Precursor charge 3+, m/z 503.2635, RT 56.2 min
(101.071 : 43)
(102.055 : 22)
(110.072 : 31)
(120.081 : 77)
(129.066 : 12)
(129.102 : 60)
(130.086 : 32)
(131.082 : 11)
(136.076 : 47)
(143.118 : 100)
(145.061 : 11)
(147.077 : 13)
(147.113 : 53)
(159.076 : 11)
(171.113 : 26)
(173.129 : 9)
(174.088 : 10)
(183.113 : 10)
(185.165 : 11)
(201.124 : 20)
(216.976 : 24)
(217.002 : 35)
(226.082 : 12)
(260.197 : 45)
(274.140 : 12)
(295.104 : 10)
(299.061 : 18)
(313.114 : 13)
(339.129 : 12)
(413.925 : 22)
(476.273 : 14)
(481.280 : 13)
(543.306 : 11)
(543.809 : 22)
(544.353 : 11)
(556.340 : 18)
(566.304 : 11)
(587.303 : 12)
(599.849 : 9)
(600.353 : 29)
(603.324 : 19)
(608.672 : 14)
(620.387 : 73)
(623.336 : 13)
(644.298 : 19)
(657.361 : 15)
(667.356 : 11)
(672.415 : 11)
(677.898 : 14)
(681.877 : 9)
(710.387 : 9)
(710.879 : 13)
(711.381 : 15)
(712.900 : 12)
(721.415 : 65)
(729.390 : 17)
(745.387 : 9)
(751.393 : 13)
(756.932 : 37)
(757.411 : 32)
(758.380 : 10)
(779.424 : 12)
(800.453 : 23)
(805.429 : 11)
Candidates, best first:
1) SSERPSLFQTDLK	0.99
Chemical formula: C65H106N18O23; Monoisotopic mass: 1506.7678 Da; Cleavages seen: 7 of 12; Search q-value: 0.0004; Observed mass: 1506.769 Da
Matched peaks:
(101.071 : 43) Q immonium
(102.055 : 22) E immonium
(110.072 : 31) n/a
(120.081 : 77) F immonium
(129.066 : 12) n/a
(129.102 : 60) y1-H2O
(130.086 : 32) y1-NH3
(131.082 : 11) n/a
(136.076 : 47) n/a
(143.118 : 100) n/a
(145.061 : 11) n/a
(147.077 : 13) a2
(147.113 : 53) y1
(159.076 : 11) n/a
(171.113 : 26) n/a
(173.129 : 9) n/a
(174.088 : 10) n/a
(183.113 : 10) n/a
(185.165 : 11) n/a
(201.124 : 20) n/a
(216.976 : 24) n/a
(217.002 : 35) n/a
(226.082 : 12) n/a
(260.197 : 45) y2
(274.140 : 12) n/a
(295.104 : 10) n/a
(299.061 : 18) n/a
(313.114 : 13) n/a
(339.129 : 12) n/a
(413.925 : 22) n/a
(476.273 : 14) y4
(481.280 : 13) n/a
(543.306 : 11) n/a
(543.809 : 22) n/a
(544.353 : 11) n/a
(556.340 : 18) n/a
(566.304 : 11) n/a
(587.303 : 12) y5-NH3
(599.849 : 9) n/a
(600.353 : 29) n/a
(603.324 : 19) n/a
(608.672 : 14) n/a
(620.387 : 73) n/a
(623.336 : 13) n/a
(644.298 : 19) b6
(657.361 : 15) n/a
(667.356 : 11) y11²⁺
(672.415 : 11) n/a
(677.898 : 14) n/a
(681.877 : 9) n/a
(710.387 : 9) n/a
(710.879 : 13) y12²⁺
(711.381 : 15) y12²⁺ 13C
(712.900 : 12) n/a
(721.415 : 65) n/a
(729.390 : 17) n/a
(745.387 : 9) n/a
(751.393 : 13) y6
(756.932 : 37) n/a
(757.411 : 32) n/a
(758.380 : 10) n/a
(779.424 : 12) n/a
(800.453 : 23) n/a
(805.429 : 11) n/a

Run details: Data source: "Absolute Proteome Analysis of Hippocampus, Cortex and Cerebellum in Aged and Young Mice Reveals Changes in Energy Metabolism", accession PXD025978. The sample under study is from Mus musculus. The enzyme used for digestion was trypsin. Precursors were fragmented using HCD; instrument: Q Exactive HF.